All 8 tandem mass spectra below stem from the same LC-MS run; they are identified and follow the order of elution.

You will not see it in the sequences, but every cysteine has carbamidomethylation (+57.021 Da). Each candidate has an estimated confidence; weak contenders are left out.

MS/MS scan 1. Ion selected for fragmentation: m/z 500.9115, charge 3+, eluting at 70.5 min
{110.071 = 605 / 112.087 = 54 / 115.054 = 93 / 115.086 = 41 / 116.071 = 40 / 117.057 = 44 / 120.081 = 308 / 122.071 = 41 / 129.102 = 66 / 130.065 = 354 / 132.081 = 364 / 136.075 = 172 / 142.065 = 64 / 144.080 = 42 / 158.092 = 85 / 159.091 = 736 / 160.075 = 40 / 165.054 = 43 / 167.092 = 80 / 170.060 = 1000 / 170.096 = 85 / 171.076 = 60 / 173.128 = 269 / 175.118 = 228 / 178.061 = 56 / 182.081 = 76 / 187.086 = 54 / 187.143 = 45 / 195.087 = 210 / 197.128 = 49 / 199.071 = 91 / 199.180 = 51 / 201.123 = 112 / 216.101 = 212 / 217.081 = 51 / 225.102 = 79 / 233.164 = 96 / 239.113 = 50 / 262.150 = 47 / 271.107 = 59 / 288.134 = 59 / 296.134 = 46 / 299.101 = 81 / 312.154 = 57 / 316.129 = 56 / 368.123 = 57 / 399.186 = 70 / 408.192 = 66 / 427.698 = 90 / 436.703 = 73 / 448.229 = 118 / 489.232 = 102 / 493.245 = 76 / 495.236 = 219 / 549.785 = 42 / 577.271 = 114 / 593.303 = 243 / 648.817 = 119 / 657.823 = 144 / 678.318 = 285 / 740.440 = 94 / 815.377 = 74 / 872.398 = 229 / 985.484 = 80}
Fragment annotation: Imm-W (159.09); Imm-H (110.07); y5 (678.32); internal-SL-CO (173.13); y10++ (593.30); y7 (872.40); y1 (175.12); prec-NH3+++ (495.24); internal-GH (195.09); y11++ (657.82); y11-H2O++ (648.82); y3 (448.23); y4 (577.27); internal-SL (201.12); internal-ES-H2O (199.07); y7-H2O++ (427.70); y1-NH3 (158.09); y8 (985.48); internal-GH-CO (167.09); y8++ (493.25); y6 (815.38); y7++ (436.70); y6-H2O++ (399.19); y6++ (408.19); a2 (288.13); b2 (316.13); Imm-R-NH3 (112.09); internal-ES (217.08); internal-HT (239.11); y2 (262.15); internal-GHT (296.13); y9++ (549.79)
Best candidate: WESLLGHTEWSR
P(correct): 99%
Intensity explained: 55%

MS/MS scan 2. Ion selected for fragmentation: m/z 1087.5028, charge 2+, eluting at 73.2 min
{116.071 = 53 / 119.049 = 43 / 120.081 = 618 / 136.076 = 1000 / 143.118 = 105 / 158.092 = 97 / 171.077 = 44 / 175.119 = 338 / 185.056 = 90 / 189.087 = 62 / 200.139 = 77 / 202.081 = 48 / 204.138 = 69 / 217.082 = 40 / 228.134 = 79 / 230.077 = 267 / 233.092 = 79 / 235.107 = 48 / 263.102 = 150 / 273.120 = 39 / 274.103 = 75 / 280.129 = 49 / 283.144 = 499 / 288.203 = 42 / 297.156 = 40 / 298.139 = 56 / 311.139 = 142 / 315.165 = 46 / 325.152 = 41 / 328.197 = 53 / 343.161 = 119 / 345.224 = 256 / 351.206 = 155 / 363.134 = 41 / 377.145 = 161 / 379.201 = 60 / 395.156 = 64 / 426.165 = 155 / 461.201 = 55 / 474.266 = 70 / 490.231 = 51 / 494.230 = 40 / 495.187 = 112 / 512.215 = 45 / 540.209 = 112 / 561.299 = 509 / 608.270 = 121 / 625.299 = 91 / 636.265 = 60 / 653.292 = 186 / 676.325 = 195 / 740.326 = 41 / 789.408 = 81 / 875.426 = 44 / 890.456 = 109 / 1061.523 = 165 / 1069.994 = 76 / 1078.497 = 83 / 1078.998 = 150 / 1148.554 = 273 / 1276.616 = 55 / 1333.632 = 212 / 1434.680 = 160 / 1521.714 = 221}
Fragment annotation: Imm-Y (136.08); Imm-F (120.08); y5 (561.30); a2 (283.14); y1 (175.12); y11 (1148.55); internal-DN (230.08); y3 (345.22); y15 (1521.71); y13 (1333.63); y6 (676.33); b5 (653.29); y10 (1061.52); internal-FDN (377.15); y14 (1434.68); b3 (426.17); internal-FD (263.10); prec-NH3++ (1079.00); b2 (311.14); internal-DNL (343.16); b4 (540.21); y8 (890.46); y1-NH3 (158.09); a5 (625.30); prec-H2O++ (1078.50); y7 (789.41); internal-NL (228.13); internal-NL-CO (200.14); internal-SEG (274.10); y4 (474.27); internal-ST (189.09); b5-NH3 (636.27); y12 (1276.62); y3-NH3 (328.20); internal-FDNL (490.23); internal-DN-CO (202.08); internal-FD-CO (235.11); internal-NLS (315.17); a4 (512.22); internal-ST-H2O (171.08); y2 (288.20); b6 (740.33); internal-SE (217.08); internal-NLS-H2O (297.16); internal-GQS (273.12)
Best candidate: YFDNLSTGQSGNTLDSEGIR
P(correct): 99%
Intensity explained: 84%

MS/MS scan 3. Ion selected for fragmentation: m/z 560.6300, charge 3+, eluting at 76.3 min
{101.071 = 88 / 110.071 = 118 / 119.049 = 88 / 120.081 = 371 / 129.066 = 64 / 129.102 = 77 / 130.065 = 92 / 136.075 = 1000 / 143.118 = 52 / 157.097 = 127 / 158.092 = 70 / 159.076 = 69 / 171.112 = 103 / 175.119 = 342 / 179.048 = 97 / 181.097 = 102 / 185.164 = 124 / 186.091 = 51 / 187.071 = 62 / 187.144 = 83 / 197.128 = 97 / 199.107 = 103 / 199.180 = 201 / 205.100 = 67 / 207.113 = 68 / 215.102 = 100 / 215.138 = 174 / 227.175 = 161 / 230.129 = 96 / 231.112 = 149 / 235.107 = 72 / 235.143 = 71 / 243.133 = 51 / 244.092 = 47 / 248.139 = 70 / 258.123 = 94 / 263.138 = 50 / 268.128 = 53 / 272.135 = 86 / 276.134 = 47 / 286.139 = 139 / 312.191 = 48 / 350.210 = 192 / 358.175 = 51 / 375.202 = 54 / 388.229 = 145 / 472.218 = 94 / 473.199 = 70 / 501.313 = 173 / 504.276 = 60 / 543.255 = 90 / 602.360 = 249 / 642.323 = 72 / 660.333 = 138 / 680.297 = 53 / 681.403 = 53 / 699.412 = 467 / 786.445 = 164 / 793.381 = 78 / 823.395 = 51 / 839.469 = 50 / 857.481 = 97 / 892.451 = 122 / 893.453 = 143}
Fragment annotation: Imm-Y (136.08); y6 (699.41); Imm-F (120.08); y1 (175.12); y5 (602.36); y6++ (350.21); internal-TI (215.14); y4 (501.31); y7 (786.45); y3 (388.23); internal-VDA (286.14); b6 (660.33); internal-PT (199.11); internal-AV (171.11); internal-PT-H2O (181.10); internal-VD (215.10); y8 (857.48); internal-TI-H2O (197.13); b2-H2O (258.12); b4-H2O (472.22); b5-H2O (543.26); a1 (101.07); y2-NH3 (272.14); internal-TI-CO (187.14); internal-YA (235.11); b6-H2O (642.32); internal-VY-CO (235.14); a2 (248.14); y1-NH3 (158.09); b4-NH3 (473.20); internal-AS (159.08); internal-YA-CO (207.11); internal-DA (187.07); b3 (375.20); y6-H2O (681.40); internal-AV-CO (143.12); b7 (823.40); b3-NH3 (358.18); y8-H2O (839.47); internal-VY (263.14); internal-PTI (312.19); b2 (276.13)
Best candidate: QFVDAVYASPTIVNR
P(correct): 99%
Intensity explained: 73%

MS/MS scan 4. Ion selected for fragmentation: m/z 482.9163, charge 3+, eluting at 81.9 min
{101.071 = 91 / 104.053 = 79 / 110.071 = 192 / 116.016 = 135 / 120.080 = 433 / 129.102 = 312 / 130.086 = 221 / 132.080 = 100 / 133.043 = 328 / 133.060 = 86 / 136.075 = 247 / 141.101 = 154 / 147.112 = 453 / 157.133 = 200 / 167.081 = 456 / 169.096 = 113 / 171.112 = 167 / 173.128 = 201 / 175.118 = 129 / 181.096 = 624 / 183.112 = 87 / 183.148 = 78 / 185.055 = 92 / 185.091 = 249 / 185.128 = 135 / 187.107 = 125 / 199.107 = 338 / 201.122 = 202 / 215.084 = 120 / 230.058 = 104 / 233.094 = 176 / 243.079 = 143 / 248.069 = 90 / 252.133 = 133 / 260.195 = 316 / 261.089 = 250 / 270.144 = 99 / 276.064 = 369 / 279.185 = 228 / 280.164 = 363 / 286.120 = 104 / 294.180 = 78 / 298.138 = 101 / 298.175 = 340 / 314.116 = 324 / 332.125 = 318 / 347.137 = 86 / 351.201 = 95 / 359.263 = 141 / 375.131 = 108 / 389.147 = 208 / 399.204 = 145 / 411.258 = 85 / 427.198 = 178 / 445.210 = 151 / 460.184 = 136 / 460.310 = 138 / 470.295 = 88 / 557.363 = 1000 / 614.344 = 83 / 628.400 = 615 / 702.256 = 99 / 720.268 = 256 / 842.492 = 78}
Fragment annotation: y5 (557.36); y6 (628.40); y1 (147.11); internal-PTV-H2O (280.16); internal-PTV (298.18); Imm-C(cam) (133.04); b3-H2O (314.12); b3 (332.13); y2 (260.20); y1-H2O (129.10); b6 (720.27); b2 (261.09); y5++ (279.19); y1-NH3 (130.09); internal-LCD (389.15); b4-H2O (427.20); a2 (233.09); b4 (445.21); b2-H2O (243.08); y3 (359.26); y4 (460.31); internal-ALCD (460.18); internal-APT-H2O (252.13); internal-CDV (375.13); internal-APT (270.14); b6-H2O (702.26); internal-PTVL (411.26); Imm-M (104.05); y8 (842.49)
Best candidate: EMALCDVAPTVLK
P(correct): 99%
Intensity explained: 54%

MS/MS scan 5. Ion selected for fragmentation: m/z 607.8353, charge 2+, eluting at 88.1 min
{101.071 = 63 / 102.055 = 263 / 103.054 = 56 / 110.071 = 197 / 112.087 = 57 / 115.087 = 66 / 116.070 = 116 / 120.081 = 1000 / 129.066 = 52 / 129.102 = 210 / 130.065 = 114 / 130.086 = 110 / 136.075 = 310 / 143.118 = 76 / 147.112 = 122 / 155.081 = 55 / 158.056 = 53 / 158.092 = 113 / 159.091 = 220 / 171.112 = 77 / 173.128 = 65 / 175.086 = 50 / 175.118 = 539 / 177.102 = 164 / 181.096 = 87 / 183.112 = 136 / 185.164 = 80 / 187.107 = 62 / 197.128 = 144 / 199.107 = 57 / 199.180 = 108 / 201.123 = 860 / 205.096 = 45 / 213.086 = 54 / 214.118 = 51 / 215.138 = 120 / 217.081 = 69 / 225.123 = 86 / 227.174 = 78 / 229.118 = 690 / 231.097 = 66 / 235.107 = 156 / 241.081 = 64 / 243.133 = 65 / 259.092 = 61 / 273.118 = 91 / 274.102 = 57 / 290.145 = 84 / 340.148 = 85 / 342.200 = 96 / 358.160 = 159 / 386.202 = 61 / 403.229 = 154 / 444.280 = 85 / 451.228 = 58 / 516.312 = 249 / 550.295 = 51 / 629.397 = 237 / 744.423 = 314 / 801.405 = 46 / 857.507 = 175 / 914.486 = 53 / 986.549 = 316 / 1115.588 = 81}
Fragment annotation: a2 (201.12); b2 (229.12); y1 (175.12); y8 (986.55); y6 (744.42); Imm-E (102.06); y4 (516.31); y5 (629.40); y7 (857.51); b3 (358.16); y3 (403.23); internal-EL-CO (215.14); y1-NH3 (158.09); internal-IL-CO (199.18); internal-LDI (342.20); y2-NH3 (273.12); internal-EL-H2O (225.12); b3-H2O (340.15); y2 (290.15); y9 (1115.59); internal-IL (227.17); internal-EE-CO (231.10); internal-EL (243.13); internal-EE-H2O (241.08); internal-EE (259.09); y3-NH3 (386.20); Imm-R-NH3 (112.09)
Best candidate: VEELDILLDR
P(correct): 99%
Intensity explained: 54%

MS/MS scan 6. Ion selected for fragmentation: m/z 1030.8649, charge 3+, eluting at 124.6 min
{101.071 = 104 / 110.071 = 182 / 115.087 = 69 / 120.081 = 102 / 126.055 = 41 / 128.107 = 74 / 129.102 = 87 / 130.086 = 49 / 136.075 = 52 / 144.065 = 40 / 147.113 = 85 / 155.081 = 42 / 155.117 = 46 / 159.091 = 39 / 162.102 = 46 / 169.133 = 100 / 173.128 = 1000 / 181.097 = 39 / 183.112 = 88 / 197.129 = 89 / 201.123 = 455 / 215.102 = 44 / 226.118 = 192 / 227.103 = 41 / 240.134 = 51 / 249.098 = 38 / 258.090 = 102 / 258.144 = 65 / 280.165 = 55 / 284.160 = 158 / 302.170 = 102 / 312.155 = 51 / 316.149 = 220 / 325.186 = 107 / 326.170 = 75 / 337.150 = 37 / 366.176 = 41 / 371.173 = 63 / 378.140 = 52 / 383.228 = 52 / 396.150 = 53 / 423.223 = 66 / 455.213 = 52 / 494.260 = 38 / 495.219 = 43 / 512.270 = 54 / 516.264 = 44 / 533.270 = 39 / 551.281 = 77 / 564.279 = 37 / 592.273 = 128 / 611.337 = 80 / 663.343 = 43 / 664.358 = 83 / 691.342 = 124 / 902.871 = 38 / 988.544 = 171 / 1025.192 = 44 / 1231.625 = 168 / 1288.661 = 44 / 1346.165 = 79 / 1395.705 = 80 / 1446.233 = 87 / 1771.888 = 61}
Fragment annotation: a2 (173.13); b2 (201.12); internal-TVD (316.15); internal-PQ (226.12); Imm-H (110.07); y8 (988.54); y10 (1231.63); b3-H2O (284.16); internal-PVEEH (592.27); internal-PVEEHV (691.34); internal-PQV (325.19); Imm-Q (101.07); internal-PC (258.09); Imm-F (120.08); b3 (302.17); internal-PV-CO (169.13); internal-PV (197.13); b2-H2O (183.11); y1-H2O (129.10); y1 (147.11); y5 (664.36); b6-H2O (611.34); y4 (551.28); internal-DLP (326.17); y3 (423.22); y2-H2O (258.14); internal-PCI (371.17); y15 (1771.89); internal-EEH (396.15); b4-H2O (383.23); internal-PVEE (455.21); internal-EEH-H2O (378.14); y1-NH3 (130.09); b5 (516.26); prec-NH3+++ (1025.19); internal-VD (215.10); internal-VEEH (495.22); internal-EP (227.10); internal-EHV (366.18); y4-H2O (533.27)
Best candidate: TVTVDLPVEEHVPCIVANEPQVIQFEK
P(correct): 90%
Intensity explained: 80%

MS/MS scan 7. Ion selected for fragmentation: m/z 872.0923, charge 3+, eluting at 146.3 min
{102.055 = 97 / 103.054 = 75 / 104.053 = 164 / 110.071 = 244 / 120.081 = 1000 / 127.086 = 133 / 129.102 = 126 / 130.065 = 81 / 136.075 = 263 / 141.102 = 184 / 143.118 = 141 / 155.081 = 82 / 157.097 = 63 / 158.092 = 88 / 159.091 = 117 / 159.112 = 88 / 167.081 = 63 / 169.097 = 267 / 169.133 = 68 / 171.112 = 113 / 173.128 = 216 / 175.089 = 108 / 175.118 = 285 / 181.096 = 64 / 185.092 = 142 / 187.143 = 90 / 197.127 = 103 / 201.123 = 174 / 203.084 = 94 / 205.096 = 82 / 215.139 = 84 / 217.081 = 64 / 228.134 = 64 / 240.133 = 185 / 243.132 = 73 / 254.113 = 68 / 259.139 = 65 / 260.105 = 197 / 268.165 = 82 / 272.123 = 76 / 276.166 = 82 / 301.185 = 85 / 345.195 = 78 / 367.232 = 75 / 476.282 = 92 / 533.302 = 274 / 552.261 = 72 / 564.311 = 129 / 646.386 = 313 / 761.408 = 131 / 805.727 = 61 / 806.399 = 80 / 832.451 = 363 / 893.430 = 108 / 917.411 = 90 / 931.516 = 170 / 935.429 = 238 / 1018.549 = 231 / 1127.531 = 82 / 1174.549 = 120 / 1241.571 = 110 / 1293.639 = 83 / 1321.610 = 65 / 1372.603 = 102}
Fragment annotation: Imm-F (120.08); y8 (832.45); y6 (646.39); y1 (175.12); y5 (533.30); internal-PA (169.10); b10 (935.43); y10 (1018.55); internal-SL-CO (173.13); internal-PAA (240.13); internal-PA-CO (141.10); internal-SL (201.12); y9 (931.52); Imm-M (104.05); b2 (185.09); internal-GL-CO (143.12); y7 (761.41); b13 (1174.55); internal-GL (171.11); internal-LT-H2O (197.13); y4 (476.28); b10-H2O (917.41); internal-LT-CO (187.14); y1-NH3 (158.09); internal-LT (215.14); y13 (1293.64); internal-GLP (268.17); internal-FG (205.10); y2 (276.17); b3 (272.12); b3-H2O (254.11); y2-NH3 (259.14); b14 (1321.61); internal-GGL (228.13); b2-H2O (167.08); a2 (157.10)
Best candidate: SPSMSAFGGLPAAFGSMSVADLGSLTR
P(correct): 99%
Intensity explained: 67%

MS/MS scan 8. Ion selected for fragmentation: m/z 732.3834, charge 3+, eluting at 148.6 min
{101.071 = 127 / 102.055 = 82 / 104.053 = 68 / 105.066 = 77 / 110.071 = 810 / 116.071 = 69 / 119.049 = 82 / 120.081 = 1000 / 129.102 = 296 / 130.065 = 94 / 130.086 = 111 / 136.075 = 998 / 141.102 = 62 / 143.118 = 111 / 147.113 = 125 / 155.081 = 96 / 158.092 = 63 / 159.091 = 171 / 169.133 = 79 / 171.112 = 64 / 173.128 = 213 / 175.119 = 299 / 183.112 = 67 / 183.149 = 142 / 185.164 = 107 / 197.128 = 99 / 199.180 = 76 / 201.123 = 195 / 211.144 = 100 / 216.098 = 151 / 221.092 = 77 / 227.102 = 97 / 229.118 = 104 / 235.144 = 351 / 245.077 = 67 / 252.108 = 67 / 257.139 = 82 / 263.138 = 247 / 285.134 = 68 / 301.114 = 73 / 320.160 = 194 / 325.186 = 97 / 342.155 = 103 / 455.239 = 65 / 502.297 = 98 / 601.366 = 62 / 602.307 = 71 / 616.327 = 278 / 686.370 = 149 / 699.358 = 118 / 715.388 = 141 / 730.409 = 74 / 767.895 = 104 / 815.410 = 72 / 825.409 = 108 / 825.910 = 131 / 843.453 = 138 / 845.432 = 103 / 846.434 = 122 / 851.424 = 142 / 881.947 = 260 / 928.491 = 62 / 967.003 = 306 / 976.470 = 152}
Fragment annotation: Imm-F (120.08); Imm-Y (136.08); Imm-H (110.07); a2 (235.14); y17++ (967.00); y1 (175.12); y15++ (881.95); b2 (263.14); internal-LD-CO (201.12); b3 (320.16); y5 (686.37); y14++ isotope (825.91); Imm-Q (101.07); b8 (846.43); y18+++ (699.36); internal-GL-CO (143.12); y14++ (825.41); y13++ (767.90); internal-LD (229.12); internal-HF-CO (257.14); Imm-E (102.06); internal-YG (221.09); internal-DGQ (301.11); y6 (815.41); internal-HF (285.13); internal-HN (252.11); internal-GL (171.11); y1-NH3 (158.09); y7 (928.49)
Best candidate: VYGLLDGQAHNVLEHFINR
P(correct): 99%
Intensity explained: 62%

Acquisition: The specimen is from Brugia malayi. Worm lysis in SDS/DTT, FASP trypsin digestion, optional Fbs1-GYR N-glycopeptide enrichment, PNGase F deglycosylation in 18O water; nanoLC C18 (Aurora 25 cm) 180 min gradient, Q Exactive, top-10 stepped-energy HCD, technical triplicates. Recorded for this sample: material: microfilariae; time: microfilariae; treatment: PNGase F deglycosylation in 18O water; extract: total tryptic peptides (no enrichment). Digestion was done with trypsin. Mass spectrometer Q Exactive, fragmentation HCD.